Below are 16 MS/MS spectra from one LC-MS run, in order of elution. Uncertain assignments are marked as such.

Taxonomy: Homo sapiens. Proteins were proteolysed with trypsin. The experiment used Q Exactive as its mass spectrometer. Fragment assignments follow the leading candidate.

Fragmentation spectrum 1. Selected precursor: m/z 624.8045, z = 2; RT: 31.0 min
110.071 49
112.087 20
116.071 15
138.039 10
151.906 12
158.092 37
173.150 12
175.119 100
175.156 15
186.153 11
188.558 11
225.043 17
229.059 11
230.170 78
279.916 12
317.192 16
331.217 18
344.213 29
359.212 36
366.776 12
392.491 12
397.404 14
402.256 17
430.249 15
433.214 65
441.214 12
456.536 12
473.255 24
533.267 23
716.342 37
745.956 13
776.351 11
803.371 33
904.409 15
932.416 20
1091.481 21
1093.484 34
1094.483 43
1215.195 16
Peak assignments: y1 175.119, tag ion 230.170, y1-NH3 158.092, b4 716.342, b5 803.371, b1 344.213, b2 473.255, y5 533.267, b6 932.416, imm. R-NH3 112.087, y3 317.192, y7 776.351
Candidate peptides:
#1 [+229.1629]-NENESEAAR | 99%

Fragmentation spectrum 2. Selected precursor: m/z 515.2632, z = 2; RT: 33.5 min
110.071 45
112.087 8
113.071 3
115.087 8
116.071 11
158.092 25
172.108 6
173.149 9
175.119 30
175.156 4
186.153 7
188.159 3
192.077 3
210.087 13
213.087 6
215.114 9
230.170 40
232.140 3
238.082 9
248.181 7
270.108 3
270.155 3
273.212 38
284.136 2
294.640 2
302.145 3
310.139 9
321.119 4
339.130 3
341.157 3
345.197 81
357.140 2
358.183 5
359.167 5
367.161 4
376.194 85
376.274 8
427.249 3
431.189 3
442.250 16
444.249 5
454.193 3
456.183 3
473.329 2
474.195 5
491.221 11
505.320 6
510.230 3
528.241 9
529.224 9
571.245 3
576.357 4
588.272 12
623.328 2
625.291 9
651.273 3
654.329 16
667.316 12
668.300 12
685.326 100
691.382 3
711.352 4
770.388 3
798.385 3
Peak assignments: y7 685.326, y4 376.194, b1 345.197, tag ion 230.170, y1 175.119, y1-NH3 158.092, b2 442.250, b4 654.329, y7-H2O 667.316, y7-NH3 668.300, y6 588.272, y5 491.221, PPD internal 310.139, y2-NH3 215.114, imm. R-NH3 112.087, PD internal 213.087, y4-H2O 358.183, y5-NH3 474.195, y4-NH3 359.167, PPDG internal 367.161, b5 711.352, y3-NH3 302.145, y2 232.140, PPDGS internal 454.193, PDG internal 270.108, y6-NH3 571.245, a6 770.388, b6 798.385, PDGS internal 357.140, y6++ 294.640
Candidate peptides:
#1 [+229.1629]-DPPDGSGR | 99%

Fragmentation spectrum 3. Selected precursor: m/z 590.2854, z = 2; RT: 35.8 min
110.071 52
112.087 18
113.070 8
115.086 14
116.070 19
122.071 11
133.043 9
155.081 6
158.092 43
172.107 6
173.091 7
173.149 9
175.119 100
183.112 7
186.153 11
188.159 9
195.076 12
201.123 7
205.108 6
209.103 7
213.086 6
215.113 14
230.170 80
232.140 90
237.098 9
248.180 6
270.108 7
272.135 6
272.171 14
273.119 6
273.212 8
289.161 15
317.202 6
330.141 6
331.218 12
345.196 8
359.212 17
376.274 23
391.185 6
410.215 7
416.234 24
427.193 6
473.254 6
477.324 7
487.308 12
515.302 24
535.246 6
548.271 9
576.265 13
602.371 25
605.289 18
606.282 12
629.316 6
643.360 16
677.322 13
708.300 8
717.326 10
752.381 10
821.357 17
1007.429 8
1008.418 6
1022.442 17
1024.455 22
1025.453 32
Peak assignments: y1 175.119, tag ion 230.170, y1-NH3 158.092, b3 515.302, b2 416.234, imm. R-NH3 112.087, b1 359.212, y7 821.357, b4 643.360, a3 487.308, a1 331.218, imm. C(cam) 133.043, y2-H2O 272.135, y2-NH3 273.119
Candidate peptides:
#1 [+229.1629]-EGVQC[+57.0215]SDR | 98%

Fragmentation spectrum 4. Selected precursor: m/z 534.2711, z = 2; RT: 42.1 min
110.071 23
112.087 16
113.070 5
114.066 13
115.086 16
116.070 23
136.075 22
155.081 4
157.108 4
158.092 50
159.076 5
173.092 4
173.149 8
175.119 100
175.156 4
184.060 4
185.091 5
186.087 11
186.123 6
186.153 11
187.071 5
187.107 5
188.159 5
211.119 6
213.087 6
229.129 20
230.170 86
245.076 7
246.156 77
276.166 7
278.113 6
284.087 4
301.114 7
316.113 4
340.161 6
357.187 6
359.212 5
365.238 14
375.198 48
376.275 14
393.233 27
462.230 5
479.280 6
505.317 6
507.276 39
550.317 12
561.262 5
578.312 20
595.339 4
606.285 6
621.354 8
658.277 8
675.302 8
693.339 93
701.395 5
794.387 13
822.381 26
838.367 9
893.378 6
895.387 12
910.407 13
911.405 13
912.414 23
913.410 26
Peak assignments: y1 175.119, b4 693.339, tag ion 230.170, y2 246.156, y1-NH3 158.092, y3 375.198, b2 507.276, b1 393.233, b5 822.381, imm. Y 136.075, b3 578.312, y2-NH3 229.129, imm. R-NH3 112.087, a1 365.238, a5 794.387, a3 550.317, NA internal 186.087, y6 675.302, y6-NH3 658.277, NAD internal 301.114, DE internal 245.076, y3-H2O 357.187, a2 479.280, y5 561.262, AD internal 187.071, AD-CO internal 159.076, y1-H2O 157.108, ADE internal 316.113
Candidate peptides:
#1 [+229.1629]-YNADEAR | 99%

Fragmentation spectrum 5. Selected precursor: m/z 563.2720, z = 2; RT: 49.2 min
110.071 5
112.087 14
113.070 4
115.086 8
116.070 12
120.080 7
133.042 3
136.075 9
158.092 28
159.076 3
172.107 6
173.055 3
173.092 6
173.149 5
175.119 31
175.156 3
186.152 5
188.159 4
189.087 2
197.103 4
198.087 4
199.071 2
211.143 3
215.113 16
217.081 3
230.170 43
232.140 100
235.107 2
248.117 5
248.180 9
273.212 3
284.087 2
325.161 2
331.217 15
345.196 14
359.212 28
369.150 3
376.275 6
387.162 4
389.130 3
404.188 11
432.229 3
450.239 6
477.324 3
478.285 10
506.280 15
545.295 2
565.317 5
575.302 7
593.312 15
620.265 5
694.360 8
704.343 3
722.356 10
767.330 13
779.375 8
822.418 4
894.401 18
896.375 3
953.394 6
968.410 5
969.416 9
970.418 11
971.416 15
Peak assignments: y2 232.140, tag ion 230.170, y1 175.119, b1 359.212, y1-NH3 158.092, b6 894.401, y2-NH3 215.113, b3 593.312, b2 506.280, a1 331.217, imm. R-NH3 112.087, y7 767.330, y4 404.188, b4 722.356, a2 478.285, a4 694.360, b5 779.375, imm. F 120.080, b3-H2O 575.302, a3 565.317, y6 620.265, y4-NH3 387.162, SE internal 217.081, GD internal 173.055, b4-H2O 704.343, SEGD internal 389.130, FS internal 235.107, SE-H2O internal 199.071, SE-CO internal 189.087
Candidate peptides:
#1 [+229.1629]-EFSEGDGR | 99%

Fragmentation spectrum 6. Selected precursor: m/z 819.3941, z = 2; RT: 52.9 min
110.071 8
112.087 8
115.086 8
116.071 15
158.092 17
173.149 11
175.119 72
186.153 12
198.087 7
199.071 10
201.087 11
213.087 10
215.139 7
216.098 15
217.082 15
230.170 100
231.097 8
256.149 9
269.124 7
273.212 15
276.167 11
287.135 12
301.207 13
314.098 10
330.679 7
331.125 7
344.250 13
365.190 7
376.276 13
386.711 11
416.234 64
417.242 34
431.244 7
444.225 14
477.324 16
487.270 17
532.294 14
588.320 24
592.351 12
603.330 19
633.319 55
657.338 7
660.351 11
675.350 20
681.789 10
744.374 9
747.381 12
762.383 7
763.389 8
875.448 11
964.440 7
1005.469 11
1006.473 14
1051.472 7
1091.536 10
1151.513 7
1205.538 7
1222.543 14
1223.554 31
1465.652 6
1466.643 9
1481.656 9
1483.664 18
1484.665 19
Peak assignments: tag ion 230.170, y1 175.119, b2 416.234, y5 633.319, y3 417.242, b4 588.320, b5 675.350, b3 487.270, y1-NH3 158.092, SE internal 217.082, a1 273.212, SQ internal 216.098, y11 1222.543, b1 301.207, y2-NH3 287.135, b8 1005.469, SE-H2O internal 199.071, b6-H2O 744.374, imm. R-NH3 112.087, y10 1151.513, SQD internal 331.125, SQ-H2O internal 198.087, b5-H2O 657.338, b6 762.383
Candidate peptides:
#1 [+229.1629]-ADATSSQDSELER | 99%

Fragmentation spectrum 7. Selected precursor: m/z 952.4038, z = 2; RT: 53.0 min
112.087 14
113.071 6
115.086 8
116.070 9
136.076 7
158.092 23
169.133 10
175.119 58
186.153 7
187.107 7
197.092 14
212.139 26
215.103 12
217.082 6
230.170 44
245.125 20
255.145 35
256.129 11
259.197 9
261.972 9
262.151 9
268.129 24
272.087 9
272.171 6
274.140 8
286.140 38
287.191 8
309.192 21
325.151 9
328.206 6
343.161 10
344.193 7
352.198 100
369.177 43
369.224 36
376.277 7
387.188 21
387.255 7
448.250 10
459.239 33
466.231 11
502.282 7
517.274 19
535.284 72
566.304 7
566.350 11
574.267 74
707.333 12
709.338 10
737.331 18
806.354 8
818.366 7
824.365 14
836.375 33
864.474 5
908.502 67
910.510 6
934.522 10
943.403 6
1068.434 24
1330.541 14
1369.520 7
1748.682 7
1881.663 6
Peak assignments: b4 574.267, y5 535.284, y1 175.119, tag ion 230.170, b3 459.239, y8 836.375, b8 1068.434, y1-NH3 158.092, y2-NH3 245.125, y5-H2O 517.274, b5 737.331, y12 1330.541, b6 824.365, imm. R-NH3 112.087, y7 707.333, SSV-H2O internal 256.129, a5 709.338, y4 448.250, y2 262.151, a1 259.197, SSV internal 274.140, b6-H2O 806.354, b1 287.191, y3-NH3 344.193, b11 1369.520, SV internal 187.107, imm. Y 136.076, y8-H2O 818.366, parent-H2O++ 943.403, SE internal 217.082
Candidate peptides:
#1 [+229.1629]-GGDDYSEDEGDSSVSR | 99%

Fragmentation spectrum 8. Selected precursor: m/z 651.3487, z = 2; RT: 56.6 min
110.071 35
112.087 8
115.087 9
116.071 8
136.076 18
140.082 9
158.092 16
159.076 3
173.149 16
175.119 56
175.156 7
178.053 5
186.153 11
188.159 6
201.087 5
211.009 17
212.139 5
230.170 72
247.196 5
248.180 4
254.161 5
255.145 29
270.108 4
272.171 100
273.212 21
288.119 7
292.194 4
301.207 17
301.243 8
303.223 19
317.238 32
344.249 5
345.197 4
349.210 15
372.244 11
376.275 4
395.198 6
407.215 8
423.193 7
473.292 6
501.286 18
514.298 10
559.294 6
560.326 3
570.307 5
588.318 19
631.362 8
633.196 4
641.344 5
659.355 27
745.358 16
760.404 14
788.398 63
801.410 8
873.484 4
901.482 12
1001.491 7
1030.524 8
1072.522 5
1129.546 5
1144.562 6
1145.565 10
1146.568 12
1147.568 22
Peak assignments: y2 272.171, tag ion 230.170, b6 788.398, y1 175.119, y2-NH3 255.145, b5 659.355, a1 273.212, b4 588.318, b3 501.286, b1 301.207, y1-NH3 158.092, a6 760.404, b7 901.482, b2 372.244, y4 514.298, a5 631.362, y7 801.410, imm. R-NH3 112.087, b8 1030.524, AES internal 288.119, y9 1001.491, a3 473.292, AE internal 201.087, a2 344.249, y2-H2O 254.161, b5-H2O 641.344, b4-H2O 570.307, AES-H2O internal 270.108, a7 873.484, a4 560.326, SA internal 159.076
Candidate peptides:
#1 [+229.1629]-AAESAEIEPR | 99%

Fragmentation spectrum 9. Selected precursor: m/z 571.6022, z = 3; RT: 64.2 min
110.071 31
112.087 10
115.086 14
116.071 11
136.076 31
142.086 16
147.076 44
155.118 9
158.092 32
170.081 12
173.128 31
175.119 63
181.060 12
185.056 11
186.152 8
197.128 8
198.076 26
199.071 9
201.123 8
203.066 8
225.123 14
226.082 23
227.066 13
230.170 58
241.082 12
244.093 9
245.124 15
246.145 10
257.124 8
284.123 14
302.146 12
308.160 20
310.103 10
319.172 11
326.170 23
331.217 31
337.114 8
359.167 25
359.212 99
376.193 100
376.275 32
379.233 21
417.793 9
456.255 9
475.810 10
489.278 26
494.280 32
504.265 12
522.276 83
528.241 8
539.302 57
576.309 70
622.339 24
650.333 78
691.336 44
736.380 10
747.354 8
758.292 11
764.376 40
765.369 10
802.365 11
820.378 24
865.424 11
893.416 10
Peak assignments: y4 376.193, b1 359.212, b2 522.276, b3 650.333, y6 576.309, y1 175.119, tag ion 230.170, y7 691.336, b4 764.376, a2 494.280, y1-NH3 158.092, SL-CO internal 173.128, a1 331.217, imm. Y 136.076, y5 489.278, y4-NH3 359.167, a3 622.339, y8 820.378, NE-H2O internal 226.082, y2-NH3 245.124, b2-H2O 504.265, y3-NH3 302.146, DS-H2O internal 185.056, y3 319.172, a5 865.424, y8-H2O 802.365, a4 736.380, imm. R-NH3 112.087, b5 893.416, NE internal 244.093, b4-NH3 747.354, SL internal 201.123, DS internal 203.066
Candidate peptides:
#1 [+229.1629]-EYQNEEDSLGGSR | 99%

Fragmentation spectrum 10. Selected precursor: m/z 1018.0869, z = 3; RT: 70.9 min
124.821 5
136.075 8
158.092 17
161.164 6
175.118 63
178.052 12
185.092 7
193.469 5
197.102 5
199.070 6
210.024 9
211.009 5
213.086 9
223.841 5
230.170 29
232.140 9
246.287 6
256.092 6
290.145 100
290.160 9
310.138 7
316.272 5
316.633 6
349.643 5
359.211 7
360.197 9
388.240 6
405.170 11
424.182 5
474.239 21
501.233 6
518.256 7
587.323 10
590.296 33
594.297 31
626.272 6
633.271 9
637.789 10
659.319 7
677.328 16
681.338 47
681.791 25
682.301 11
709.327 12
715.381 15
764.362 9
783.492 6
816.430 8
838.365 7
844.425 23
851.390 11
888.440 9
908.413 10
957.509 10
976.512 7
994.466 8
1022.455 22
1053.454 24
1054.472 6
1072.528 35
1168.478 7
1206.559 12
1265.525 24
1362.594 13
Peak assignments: y1 175.118, b4 590.296, y5 594.297, tag ion 230.170, y12++ 681.791, y11 1265.525, y9 1053.454, b9 1022.455, y1-NH3 158.092, b5 677.328, y12 1362.594, y6 709.327, b7 851.390, b8 908.413, y2 232.140, b6 764.362, PD internal 213.086, y3 360.197, y11++ 633.271, a9 994.466, y7 838.365, PD-CO internal 185.092, y10 1168.478, b5-H2O 659.319, PPD internal 310.138, b2 388.240
Candidate peptides:
#1 [+229.1629]-GTSDSSSGNVSEGES[+79.9663]PPDSQEDSFQGR | 75%
#2 [+229.1629]-GTSDSSSGNVS[+79.9663]EGESPPDSQEDSFQGR | 20%

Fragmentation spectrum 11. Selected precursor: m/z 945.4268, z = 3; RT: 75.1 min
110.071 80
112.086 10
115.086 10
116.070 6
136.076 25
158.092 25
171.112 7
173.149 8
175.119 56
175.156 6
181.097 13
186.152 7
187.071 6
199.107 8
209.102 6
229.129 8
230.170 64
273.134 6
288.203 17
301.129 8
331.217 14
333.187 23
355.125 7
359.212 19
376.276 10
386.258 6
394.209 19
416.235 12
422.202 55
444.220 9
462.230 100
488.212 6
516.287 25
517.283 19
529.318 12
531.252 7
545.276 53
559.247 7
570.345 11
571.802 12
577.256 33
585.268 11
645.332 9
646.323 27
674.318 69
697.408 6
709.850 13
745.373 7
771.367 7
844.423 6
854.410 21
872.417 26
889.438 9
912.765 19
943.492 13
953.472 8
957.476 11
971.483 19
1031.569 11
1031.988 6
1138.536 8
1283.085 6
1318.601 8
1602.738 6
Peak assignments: y4 462.230, b4 674.318, tag ion 230.170, y1 175.119, b3 545.276, y5 577.256, a4 646.323, b6 872.417, y1-NH3 158.092, imm. Y 136.076, y7++ 516.287, y3 333.187, b6-H2O 854.410, b7 971.483, parent-H3PO4+++ 912.765, b1 359.212, a3 517.283, a1 331.217, y10++ 709.850, a7 943.492, PT-H2O internal 181.097, b2 416.235, y8-H2O++ 571.802, PK[+229.1629]D internal 570.345, y7 1031.569, imm. R-NH3 112.086, y9++ 645.332, y4-H2O 444.220, y2-NH3 229.129, PT internal 199.107, b10-H3PO4 1318.601, b7-H2O 953.472, PT-CO internal 171.112, y5-H2O 559.247, b5 771.367, GE internal 187.071, y12-H3PO4 1602.738, a6 844.423, y16-H3PO4++ 1031.988
Candidate peptides:
#1 [+229.1629]-EGEEPTVYS[+79.9663]DEEEPK[+229.1629]DESAR | 98%

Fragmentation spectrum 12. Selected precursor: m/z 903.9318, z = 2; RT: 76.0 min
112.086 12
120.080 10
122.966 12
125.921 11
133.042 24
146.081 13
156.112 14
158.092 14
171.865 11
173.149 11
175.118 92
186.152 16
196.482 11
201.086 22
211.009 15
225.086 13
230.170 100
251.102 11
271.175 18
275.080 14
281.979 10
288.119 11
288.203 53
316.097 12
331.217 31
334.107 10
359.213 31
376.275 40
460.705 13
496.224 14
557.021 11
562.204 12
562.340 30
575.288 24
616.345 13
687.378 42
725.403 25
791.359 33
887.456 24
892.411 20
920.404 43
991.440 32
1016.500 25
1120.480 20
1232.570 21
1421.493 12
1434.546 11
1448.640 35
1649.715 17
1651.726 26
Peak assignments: tag ion 230.170, y1 175.118, y2 288.203, b6 920.404, y7 687.378, y14 1448.640, b5 791.359, b7 991.440, a1 331.217, b1 359.213, y10 1016.500, b3 575.288, y9 887.456, EA internal 201.086, y12 1232.570, a6 892.411, b8 1120.480, y2-NH3 271.175, y1-NH3 158.092, y6 616.345, imm. R-NH3 112.086
Candidate peptides:
#1 [+229.1629]-ESESEEAEAGAAELR | 99%

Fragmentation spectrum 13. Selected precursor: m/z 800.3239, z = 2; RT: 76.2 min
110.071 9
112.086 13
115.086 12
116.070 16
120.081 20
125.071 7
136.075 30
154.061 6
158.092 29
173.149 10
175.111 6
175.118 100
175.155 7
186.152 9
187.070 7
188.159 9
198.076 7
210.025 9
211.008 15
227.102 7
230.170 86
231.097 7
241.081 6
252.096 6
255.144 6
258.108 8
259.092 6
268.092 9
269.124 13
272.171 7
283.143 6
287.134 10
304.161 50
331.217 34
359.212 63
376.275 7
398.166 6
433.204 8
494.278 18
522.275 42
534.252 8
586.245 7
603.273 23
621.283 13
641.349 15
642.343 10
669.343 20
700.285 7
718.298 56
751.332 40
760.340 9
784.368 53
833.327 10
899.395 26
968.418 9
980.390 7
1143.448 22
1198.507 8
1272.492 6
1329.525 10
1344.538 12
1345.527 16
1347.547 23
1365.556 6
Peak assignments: y1 175.118, tag ion 230.170, b1 359.212, y6-H3PO4 718.298, b4 784.368, y2 304.161, b2 522.275, parent-H3PO4++ 751.332, a1 331.217, imm. Y 136.075, y1-NH3 158.092, b5 899.395, y5-H3PO4 603.273, y9-H3PO4 1143.448, b3 669.343, imm. F 120.081, a2 494.278, a3 641.349, imm. R-NH3 112.086, y7-H3PO4 833.327, y2-NH3 287.134, b6-H3PO4 968.418, b8-H3PO4 1198.507, y3 433.204, y4 534.252, y8-H3PO4 980.390, TE internal 231.097, EE-H2O internal 241.081, EE internal 259.092
Candidate peptides:
#1 [+229.1629]-EYFDDS[+79.9663]TEER | 95%

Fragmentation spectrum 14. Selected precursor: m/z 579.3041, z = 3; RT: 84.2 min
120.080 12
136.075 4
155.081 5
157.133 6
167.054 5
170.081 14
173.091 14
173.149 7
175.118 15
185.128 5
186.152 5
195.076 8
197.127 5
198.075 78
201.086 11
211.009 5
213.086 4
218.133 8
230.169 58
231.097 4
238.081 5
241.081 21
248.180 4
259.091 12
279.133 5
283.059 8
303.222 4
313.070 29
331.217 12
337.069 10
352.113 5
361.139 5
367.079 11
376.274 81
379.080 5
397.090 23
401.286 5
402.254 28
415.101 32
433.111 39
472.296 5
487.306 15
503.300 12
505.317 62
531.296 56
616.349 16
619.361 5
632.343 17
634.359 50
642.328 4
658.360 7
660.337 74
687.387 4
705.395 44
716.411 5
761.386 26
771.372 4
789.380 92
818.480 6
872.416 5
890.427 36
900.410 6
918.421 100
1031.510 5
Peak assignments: b6 918.421, b5 789.380, y1 376.274, b4 660.337, y2 505.317, tag ion 230.169, b3 531.296, y3 634.359, y4 705.395, a6 890.427, b2 402.254, a5 761.386, EE-H2O internal 241.081, a4 632.343, y3-H2O 616.349, y2-H2O 487.306, AE-CO internal 173.091, b1 331.217, a3 503.300, EE internal 259.091, AE internal 201.086, b6-H2O 900.410, y5 818.480, LA-CO internal 157.133, b7 1031.510, LA internal 185.128, EE-CO internal 231.097, b4-H2O 642.328, y4-H2O 687.387, b5-H2O 771.372, a1 303.222
Candidate peptides:
#1 [+229.1629]-TAEEEELAEEK[+229.1629] | 99%

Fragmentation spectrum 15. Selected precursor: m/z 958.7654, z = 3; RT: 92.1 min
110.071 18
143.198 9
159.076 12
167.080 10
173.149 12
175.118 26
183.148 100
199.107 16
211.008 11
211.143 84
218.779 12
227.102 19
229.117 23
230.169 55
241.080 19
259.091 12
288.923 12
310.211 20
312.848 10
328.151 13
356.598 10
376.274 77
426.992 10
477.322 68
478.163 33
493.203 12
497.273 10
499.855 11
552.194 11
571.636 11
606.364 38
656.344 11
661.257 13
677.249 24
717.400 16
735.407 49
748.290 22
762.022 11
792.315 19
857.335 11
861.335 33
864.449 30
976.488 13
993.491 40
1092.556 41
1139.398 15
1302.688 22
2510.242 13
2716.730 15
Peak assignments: PI-CO internal 183.148, PI internal 211.143, y1 376.274, y2 477.322, tag ion 230.169, y4 735.407, y7 1092.556, y6 993.491, y3 606.364, b8-H3PO4 861.335, y5 864.449, VE internal 229.117, y9 1302.688, PIV internal 310.211, PE internal 227.102, b7 792.315, EE-H2O internal 241.080, imm. H 110.071, y4-H2O 717.400, PT internal 199.107, b10-H2O 1139.398, PTE internal 328.151, PEEH internal 493.203, AS internal 159.076, EE internal 259.091, b2-H2O 167.080
Candidate peptides:
#1 [+42.0106]-AAPEEHDS[+79.9663]PTEASQPIVEEEETK[+229.1629] | 90%

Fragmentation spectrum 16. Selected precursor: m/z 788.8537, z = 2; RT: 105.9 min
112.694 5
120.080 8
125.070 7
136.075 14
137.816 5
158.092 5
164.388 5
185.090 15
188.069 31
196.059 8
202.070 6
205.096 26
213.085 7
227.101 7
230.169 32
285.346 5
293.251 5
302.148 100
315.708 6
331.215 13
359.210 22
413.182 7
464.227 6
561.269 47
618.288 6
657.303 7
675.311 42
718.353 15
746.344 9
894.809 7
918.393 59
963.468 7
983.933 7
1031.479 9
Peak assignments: y2 302.148, b8 918.393, b3 561.269, b5 675.311, tag ion 230.169, y1 205.096, b1 359.210, DP-CO internal 185.090, a6 718.353, a1 331.215, b6 746.344, b9 1031.479, DP internal 213.085, b5-H2O 657.303, b4 618.288
Candidate peptides:
#1 [+229.1629]-ESDGGAGDLEDPW | 99%